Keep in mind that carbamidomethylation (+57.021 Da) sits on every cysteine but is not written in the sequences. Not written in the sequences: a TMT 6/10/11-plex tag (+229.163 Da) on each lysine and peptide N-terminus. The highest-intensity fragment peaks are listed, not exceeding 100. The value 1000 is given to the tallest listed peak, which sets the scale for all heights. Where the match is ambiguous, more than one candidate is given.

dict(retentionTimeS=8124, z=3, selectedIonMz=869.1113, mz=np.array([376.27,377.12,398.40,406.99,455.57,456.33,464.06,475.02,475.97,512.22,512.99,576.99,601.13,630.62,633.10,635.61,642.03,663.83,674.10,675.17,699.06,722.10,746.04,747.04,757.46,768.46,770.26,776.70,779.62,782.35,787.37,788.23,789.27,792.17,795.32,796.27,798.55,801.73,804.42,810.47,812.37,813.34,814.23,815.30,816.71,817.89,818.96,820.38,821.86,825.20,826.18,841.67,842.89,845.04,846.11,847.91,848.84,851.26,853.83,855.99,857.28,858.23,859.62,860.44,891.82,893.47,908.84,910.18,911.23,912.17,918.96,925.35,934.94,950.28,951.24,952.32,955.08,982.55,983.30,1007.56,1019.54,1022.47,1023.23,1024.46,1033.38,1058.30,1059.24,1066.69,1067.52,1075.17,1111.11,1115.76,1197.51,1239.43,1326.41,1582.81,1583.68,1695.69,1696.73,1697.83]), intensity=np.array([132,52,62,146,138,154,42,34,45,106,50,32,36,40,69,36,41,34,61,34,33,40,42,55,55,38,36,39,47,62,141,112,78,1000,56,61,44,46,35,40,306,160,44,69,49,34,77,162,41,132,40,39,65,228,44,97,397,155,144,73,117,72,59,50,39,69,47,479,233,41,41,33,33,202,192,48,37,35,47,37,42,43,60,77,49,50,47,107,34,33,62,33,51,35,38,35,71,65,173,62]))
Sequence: FSPLLYCQSQELPNGS(+79.97)VK 99%
PTMs: phosphorylation on S16
Formula: C108[13C]8H184N25[15N]2O36PS
Calculated monoisotopic mass: 2604.3065 Da
Explained intensity: 39%
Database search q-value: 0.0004
Protein's organism: Mus musculus
Assigned peaks: 792.17 is b11^2, 910.18 is y6 or y13^2, 848.84 is b12^2, 812.37 is y6-H3PO4, 950.28 is b6, 406.99 is y6-H3PO4^2 or y5^2, 787.37 is b5, 455.57 is y6^2, 376.27 is y1, 1066.69 is b17-H3PO4^2, 512.22 is y7^2, 1695.69 is b12, 795.32 is y5-H2O, 1022.47 is y16-H3PO4^2, 464.06 is b2, 1582.81 is b11, 925.35 is y7-H3PO4

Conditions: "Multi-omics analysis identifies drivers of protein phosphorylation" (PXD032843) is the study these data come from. Sampled organism(s): Mus musculus. Experimental condition: strain: Collaborative Cross strains (mixed in multiplex); material: liver; treatment: fasted 6 hours; extract: Fe-NTA phosphopeptide enrichment; multiplexed samples: male and female mice of 58 Collaborative Cross strains plus pooled reference. Proteins were cut into peptides with trypsin. MS/MS fragmentation: CID. Low-resolution MS/MS; allow 0.5 m/z on fragment masses.